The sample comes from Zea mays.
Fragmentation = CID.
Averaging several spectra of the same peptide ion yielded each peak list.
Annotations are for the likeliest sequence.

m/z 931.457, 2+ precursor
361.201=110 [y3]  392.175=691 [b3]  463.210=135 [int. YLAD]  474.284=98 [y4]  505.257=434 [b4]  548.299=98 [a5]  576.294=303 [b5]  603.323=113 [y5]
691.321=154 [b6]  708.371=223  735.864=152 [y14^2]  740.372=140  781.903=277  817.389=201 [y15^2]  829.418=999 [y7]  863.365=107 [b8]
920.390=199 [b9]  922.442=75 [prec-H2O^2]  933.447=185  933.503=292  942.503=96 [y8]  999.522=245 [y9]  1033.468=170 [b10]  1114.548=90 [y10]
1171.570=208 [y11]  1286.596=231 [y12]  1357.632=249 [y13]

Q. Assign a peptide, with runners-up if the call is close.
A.
1. DLYLADGDGLPEELVDK, 99%

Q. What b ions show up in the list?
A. b3, b4, b5, b6, b8, b9 and b10.

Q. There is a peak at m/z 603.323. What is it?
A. The identity of the m/z 603.323 peak is y5: the last 5 residues (ELVDK), charge 1+.